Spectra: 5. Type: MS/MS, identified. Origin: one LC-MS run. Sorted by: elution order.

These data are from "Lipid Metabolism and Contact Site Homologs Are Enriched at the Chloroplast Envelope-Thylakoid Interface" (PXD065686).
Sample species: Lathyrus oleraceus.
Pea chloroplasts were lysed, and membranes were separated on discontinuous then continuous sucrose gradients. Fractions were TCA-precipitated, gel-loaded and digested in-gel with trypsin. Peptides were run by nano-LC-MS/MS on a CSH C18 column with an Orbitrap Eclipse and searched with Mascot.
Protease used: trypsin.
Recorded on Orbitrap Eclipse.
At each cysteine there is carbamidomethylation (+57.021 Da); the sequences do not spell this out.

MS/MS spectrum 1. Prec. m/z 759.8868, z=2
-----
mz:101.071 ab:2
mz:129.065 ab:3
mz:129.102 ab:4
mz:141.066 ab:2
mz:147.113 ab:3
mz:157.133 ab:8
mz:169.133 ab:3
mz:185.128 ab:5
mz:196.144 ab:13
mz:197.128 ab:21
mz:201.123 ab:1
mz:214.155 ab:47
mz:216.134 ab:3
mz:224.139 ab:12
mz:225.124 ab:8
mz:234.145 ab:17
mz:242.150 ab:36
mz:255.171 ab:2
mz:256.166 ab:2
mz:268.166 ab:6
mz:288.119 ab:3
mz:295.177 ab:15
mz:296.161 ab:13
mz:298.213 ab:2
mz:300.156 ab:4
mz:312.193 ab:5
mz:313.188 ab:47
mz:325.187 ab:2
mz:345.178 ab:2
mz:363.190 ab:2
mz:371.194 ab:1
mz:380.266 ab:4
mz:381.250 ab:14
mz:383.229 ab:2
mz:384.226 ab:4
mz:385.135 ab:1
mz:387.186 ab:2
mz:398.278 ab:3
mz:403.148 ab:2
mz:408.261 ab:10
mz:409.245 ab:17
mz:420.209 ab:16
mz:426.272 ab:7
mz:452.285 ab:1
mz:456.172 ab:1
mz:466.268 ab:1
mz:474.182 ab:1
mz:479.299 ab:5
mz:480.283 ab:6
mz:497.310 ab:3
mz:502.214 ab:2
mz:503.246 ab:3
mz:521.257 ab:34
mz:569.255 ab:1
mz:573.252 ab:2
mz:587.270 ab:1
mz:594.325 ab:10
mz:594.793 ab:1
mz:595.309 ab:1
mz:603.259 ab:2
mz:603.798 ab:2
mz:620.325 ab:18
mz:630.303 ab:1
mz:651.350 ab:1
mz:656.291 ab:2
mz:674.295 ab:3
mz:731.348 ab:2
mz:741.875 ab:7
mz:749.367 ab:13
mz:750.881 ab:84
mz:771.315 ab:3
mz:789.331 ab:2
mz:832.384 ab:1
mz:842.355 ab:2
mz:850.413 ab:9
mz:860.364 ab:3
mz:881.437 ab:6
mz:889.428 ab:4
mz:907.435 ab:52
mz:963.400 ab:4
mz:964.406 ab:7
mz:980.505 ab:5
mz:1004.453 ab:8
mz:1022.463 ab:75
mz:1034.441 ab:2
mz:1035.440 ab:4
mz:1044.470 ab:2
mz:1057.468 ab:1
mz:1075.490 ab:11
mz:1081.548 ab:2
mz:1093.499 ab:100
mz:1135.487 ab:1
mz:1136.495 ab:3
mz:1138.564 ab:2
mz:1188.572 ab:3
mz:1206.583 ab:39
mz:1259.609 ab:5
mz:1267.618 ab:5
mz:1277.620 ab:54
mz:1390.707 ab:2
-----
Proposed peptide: QLALADGTEVTGESK
Confidence: 99%
Species: Pisum sativum
Peak annotations: {"147.113": "y1", "234.145": "y2", "363.190": "y3", "420.209": "y4", "521.257": "y5", "620.325": "y6", "749.367": "y7", "850.413": "y8", "907.435": "y9", "1022.463": "y10", "1093.499": "y11", "1206.583": "y12", "603.798": "y12^2+", "1277.620": "y13", "1390.707": "y14", "242.150": "b2", "313.188": "b3", "426.272": "b4", "497.310": "b5", "129.102": "y1-H2O", "216.134": "y2-H2O", "345.178": "y3-H2O", "503.246": "y5-H2O", "889.428": "y9-H2O", "1004.453": "y10-H2O", "1075.490": "y11-H2O", "1188.572": "y12-H2O", "594.793": "y12-H2O^2+", "1259.609": "y13-H2O", "224.139": "b2-H2O", "225.124": "b2-NH3", "295.177": "b3-H2O", "296.161": "b3-NH3", "408.261": "b4-H2O", "409.245": "b4-NH3", "479.299": "b5-H2O", "480.283": "b5-NH3", "594.325": "b6-H2O", "595.309": "b6-NH3", "651.350": "b7-H2O", "881.437": "b9-H2O", "980.505": "b10-H2O", "1081.548": "b11-H2O", "1138.564": "b12-H2O", "1267.618": "b13-H2O", "101.071": "a1", "214.155": "a2", "398.278": "a4", "750.881": "p-H2O^2+", "157.133": "int LA-CO", "185.128": "int LA", "201.123": "int VT", "256.166": "int ALA", "288.119": "int GTE", "298.213": "int LAL", "300.156": "int LAD", "371.194": "int ALAD", "387.186": "int GTEV", "403.148": "int DGTE"}

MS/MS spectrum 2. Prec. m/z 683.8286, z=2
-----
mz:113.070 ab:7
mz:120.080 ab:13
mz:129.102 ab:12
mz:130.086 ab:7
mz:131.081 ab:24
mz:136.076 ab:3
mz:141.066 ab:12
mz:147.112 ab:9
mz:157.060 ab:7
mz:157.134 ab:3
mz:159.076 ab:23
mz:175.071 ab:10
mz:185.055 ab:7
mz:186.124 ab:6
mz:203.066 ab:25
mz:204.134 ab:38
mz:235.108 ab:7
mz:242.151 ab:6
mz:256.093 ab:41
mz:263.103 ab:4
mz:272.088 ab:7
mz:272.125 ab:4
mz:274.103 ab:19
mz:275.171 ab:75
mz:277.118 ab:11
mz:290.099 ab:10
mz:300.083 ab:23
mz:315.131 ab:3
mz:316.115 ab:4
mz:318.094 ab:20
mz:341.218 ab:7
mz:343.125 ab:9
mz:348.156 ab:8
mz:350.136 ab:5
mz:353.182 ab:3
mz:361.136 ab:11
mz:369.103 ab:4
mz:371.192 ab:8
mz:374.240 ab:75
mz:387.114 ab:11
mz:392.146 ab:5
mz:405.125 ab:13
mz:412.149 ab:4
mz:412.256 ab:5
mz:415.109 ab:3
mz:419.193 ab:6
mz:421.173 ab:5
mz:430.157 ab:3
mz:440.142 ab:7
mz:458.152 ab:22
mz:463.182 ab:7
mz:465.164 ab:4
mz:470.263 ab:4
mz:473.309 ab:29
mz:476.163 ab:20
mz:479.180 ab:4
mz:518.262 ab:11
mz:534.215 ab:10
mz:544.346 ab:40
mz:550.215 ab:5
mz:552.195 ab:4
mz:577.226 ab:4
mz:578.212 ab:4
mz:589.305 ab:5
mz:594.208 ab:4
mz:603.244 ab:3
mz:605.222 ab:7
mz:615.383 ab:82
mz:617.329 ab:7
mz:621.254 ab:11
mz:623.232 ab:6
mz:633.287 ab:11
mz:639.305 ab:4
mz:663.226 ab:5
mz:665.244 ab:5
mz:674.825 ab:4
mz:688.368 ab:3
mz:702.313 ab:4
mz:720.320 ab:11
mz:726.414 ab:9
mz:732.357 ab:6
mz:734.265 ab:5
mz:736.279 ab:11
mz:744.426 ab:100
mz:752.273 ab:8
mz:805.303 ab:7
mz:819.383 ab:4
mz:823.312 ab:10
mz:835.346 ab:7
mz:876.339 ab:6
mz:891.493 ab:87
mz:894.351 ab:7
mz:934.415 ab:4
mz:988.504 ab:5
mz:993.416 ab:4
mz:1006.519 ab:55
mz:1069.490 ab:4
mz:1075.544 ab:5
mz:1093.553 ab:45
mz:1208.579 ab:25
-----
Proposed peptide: ASDSDFEAAVVAGK
Confidence: 99%
Peak annotations: {"147.112": "y1", "204.134": "y2", "275.171": "y3", "374.240": "y4", "473.309": "y5", "544.346": "y6", "615.383": "y7", "744.426": "y8", "891.493": "y9", "1006.519": "y10", "1093.553": "y11", "1208.579": "y12", "159.076": "b2", "274.103": "b3", "361.136": "b4", "476.163": "b5", "623.232": "b6", "752.273": "b7", "823.312": "b8", "894.351": "b9", "993.416": "b10", "129.102": "y1-H2O", "130.086": "y1-NH3", "186.124": "y2-H2O", "726.414": "y8-H2O", "988.504": "y10-H2O", "1075.544": "y11-H2O", "639.305": "y13-H2O^2+", "141.066": "b2-H2O", "256.093": "b3-H2O", "343.125": "b4-H2O", "458.152": "b5-H2O", "605.222": "b6-H2O", "734.265": "b7-H2O", "805.303": "b8-H2O", "876.339": "b9-H2O", "131.081": "a2", "674.825": "p-H2O^2+", "175.071": "int SD-CO", "185.055": "int SD-H2O", "203.066": "int SD", "235.108": "int DF-CO", "242.151": "int AAV", "263.103": "int DF", "272.088": "int SDS-H2O", "272.125": "int EAA", "277.118": "int FE", "290.099": "int SDS", "300.083": "int DSD-H2O", "318.094": "int DSD", "341.218": "int AAVV", "348.156": "int FEA", "350.136": "int SDF", "371.192": "int EAAV", "392.146": "int DFE", "405.125": "int SDSD", "419.193": "int FEAA", "463.182": "int DFEA", "465.164": "int DSDF", "479.180": "int SDFE", "120.080": "imm F"}

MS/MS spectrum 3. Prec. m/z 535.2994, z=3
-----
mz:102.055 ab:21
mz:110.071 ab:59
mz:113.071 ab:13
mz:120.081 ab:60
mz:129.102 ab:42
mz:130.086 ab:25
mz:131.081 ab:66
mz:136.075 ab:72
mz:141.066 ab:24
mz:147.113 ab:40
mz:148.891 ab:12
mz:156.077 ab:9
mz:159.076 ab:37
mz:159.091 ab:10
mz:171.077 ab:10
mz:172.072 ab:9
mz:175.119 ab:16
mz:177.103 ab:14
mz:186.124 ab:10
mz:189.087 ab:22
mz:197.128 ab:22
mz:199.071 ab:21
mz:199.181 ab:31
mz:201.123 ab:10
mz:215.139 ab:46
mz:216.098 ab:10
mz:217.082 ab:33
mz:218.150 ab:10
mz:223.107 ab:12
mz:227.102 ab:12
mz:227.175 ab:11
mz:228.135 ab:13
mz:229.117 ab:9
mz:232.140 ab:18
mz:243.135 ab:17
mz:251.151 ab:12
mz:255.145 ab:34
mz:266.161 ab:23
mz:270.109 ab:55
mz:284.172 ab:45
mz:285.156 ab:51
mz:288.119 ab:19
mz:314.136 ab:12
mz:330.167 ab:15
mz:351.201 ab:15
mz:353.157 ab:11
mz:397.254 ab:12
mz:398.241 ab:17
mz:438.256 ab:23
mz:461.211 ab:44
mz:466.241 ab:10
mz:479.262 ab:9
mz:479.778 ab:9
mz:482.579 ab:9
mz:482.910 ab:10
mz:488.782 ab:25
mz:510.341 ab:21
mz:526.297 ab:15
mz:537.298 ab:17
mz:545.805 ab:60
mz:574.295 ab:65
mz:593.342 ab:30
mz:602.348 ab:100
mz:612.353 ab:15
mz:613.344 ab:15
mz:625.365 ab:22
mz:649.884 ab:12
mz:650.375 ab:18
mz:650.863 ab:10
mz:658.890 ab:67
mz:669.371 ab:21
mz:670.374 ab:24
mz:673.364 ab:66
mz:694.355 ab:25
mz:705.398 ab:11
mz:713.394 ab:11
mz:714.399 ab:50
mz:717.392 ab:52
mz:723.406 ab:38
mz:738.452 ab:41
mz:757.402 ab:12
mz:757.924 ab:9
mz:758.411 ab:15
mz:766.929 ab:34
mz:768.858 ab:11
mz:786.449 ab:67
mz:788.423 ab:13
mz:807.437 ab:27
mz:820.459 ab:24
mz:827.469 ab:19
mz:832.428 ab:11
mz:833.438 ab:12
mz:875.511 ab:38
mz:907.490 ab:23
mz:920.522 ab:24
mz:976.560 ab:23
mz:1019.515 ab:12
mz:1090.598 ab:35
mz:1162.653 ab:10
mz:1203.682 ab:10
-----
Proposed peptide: ASEIINTHIDILHK
Confidence: 99%
Species: Pisum sativum
Peak annotations: {"147.113": "y1", "284.172": "y2", "397.254": "y3", "510.341": "y4", "625.365": "y5", "738.452": "y6", "875.511": "y7", "438.256": "y7^2+", "976.560": "y8", "488.782": "y8^2+", "1090.598": "y9", "545.805": "y9^2+", "1203.682": "y10", "602.348": "y10^2+", "658.890": "y11^2+", "723.406": "y12^2+", "766.929": "y13^2+", "159.076": "b2", "288.119": "b3", "129.102": "y1-H2O", "130.086": "y1-NH3", "266.161": "y2-H2O", "479.778": "y8-H2O^2+", "537.298": "y9-NH3^2+", "593.342": "y10-H2O^2+", "649.884": "y11-H2O^2+", "650.375": "y11-NH3^2+", "714.399": "y12-H2O^2+", "757.924": "y13-H2O^2+", "758.411": "y13-NH3^2+", "141.066": "b2-H2O", "270.109": "b3-H2O", "131.081": "a2", "189.087": "int SE-CO", "199.071": "int SE-H2O", "199.181": "int II-CO", "201.123": "int ID-CO", "215.139": "int EI-CO", "216.098": "int NT", "217.082": "int SE", "227.175": "int II", "228.135": "int IN", "229.117": "int ID", "243.135": "int EI", "251.151": "int HI", "330.167": "int SEI", "353.157": "int NTH", "466.241": "int INTH", "479.262": "int HIDI", "102.055": "imm E", "110.071": "imm H"}

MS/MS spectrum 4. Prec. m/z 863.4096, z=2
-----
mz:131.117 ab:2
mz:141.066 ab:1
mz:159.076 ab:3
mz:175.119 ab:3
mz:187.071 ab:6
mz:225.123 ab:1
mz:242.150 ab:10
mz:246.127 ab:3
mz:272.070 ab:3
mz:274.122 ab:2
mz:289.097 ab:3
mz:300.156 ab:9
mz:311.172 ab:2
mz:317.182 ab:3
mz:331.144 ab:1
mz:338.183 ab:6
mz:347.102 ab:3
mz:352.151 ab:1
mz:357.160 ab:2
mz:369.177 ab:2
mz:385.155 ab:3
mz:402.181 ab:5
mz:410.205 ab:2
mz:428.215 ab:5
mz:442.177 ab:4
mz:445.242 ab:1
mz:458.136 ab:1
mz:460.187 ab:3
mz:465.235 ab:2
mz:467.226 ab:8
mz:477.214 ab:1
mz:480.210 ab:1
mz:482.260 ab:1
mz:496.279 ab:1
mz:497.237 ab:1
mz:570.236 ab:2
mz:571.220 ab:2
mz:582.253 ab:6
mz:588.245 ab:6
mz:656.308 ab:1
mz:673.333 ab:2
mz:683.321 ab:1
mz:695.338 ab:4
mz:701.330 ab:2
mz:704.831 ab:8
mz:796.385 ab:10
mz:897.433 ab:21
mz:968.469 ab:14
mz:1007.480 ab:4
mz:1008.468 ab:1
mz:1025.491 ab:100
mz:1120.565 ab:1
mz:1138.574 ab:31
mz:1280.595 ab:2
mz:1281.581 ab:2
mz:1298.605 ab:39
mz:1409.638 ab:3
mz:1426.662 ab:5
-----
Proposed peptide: GELQCIGATTLDEYR
Confidence: 99%
Peak annotations: {"175.119": "y1", "338.183": "y2", "467.226": "y3", "582.253": "y4", "695.338": "y5", "796.385": "y6", "897.433": "y7", "968.469": "y8", "1025.491": "y9", "1138.574": "y10", "1298.605": "y11", "1426.662": "y12", "187.071": "b2", "300.156": "b3", "428.215": "b4", "588.245": "b5", "701.330": "b6", "1007.480": "y9-H2O", "1008.468": "y9-NH3", "1120.565": "y10-H2O", "1280.595": "y11-H2O", "1281.581": "y11-NH3", "1409.638": "y12-NH3", "704.831": "y12-H2O^2+", "410.205": "b4-H2O", "570.236": "b5-H2O", "571.220": "b5-NH3", "683.321": "b6-H2O", "159.076": "a2", "673.333": "a6", "242.150": "int LQ", "246.127": "int CI-CO", "274.122": "int CI", "289.097": "int QC", "331.144": "int CIG", "402.181": "int LQC"}

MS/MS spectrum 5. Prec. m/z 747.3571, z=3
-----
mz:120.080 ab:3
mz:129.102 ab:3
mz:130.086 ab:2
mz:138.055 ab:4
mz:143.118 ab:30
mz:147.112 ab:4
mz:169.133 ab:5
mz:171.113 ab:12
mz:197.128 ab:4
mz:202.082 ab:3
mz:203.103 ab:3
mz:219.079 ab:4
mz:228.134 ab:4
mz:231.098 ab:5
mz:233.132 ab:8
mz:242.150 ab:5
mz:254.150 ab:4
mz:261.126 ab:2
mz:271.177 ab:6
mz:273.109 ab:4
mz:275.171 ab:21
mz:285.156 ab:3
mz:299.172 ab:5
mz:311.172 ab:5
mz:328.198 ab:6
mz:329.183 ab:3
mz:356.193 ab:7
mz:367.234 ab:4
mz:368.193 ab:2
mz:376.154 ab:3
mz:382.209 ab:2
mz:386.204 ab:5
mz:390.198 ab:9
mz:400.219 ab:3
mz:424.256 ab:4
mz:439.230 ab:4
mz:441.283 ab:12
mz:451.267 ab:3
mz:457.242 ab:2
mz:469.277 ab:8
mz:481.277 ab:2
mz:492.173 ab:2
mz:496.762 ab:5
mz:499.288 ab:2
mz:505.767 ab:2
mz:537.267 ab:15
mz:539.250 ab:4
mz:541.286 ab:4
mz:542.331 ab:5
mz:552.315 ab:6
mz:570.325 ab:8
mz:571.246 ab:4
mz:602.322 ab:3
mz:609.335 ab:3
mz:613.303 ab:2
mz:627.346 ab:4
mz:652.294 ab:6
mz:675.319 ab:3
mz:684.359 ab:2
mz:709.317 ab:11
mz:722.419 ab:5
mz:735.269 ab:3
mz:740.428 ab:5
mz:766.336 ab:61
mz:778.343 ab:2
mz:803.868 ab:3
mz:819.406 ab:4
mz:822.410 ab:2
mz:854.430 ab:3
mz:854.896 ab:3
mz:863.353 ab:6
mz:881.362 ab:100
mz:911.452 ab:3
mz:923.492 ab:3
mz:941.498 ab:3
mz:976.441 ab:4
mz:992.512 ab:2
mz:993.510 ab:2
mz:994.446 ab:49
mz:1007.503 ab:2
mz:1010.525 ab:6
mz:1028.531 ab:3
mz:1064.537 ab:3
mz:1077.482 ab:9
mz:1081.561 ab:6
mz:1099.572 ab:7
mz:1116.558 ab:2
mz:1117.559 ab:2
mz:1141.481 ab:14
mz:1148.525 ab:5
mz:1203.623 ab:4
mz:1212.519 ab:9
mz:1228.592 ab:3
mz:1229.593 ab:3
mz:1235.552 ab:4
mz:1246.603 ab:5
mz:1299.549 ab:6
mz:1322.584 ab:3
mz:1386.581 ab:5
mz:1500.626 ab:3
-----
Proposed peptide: GLAGGLTGLNSSAM[Oxidation]IDGGDFDGAK
Confidence: 99%
Peak annotations: {"147.112": "y1", "275.171": "y3", "390.198": "y4", "537.267": "y5", "652.294": "y6", "709.317": "y7", "766.336": "y8", "881.362": "y9", "994.446": "y10", "1141.481": "y11", "571.246": "y11^2+", "1212.519": "y12", "1299.549": "y13", "1386.581": "y14", "1500.626": "y15", "171.113": "b2", "242.150": "b3", "299.172": "b4", "356.193": "b5", "469.277": "b6", "570.325": "b7", "627.346": "b8", "740.428": "b9", "941.498": "b11", "1028.531": "b12", "1099.572": "b13", "1246.603": "b14", "129.102": "y1-H2O", "130.086": "y1-NH3", "863.353": "y9-H2O", "976.441": "y10-H2O", "1077.482": "y11-CH4SO", "539.250": "y11-CH4SO^2+", "1148.525": "y12-CH4SO", "1235.552": "y13-CH4SO", "1322.584": "y14-CH4SO", "451.267": "b6-H2O", "552.315": "b7-H2O", "609.335": "b8-H2O", "722.419": "b9-H2O", "923.492": "b11-H2O", "1010.525": "b12-H2O", "1081.561": "b13-H2O", "1228.592": "b14-H2O", "1229.593": "b14-NH3", "143.118": "a2", "271.177": "a4", "328.198": "a5", "441.283": "a6", "542.331": "a7", "202.082": "int NS", "219.079": "int AM[Oxidation]", "228.134": "int LN", "233.132": "int M[Oxidation]I-CO", "261.126": "int M[Oxidation]I", "285.156": "int GLN", "329.183": "int GGLT", "376.154": "int M[Oxidation]ID", "386.204": "int TGLN", "120.080": "imm F"}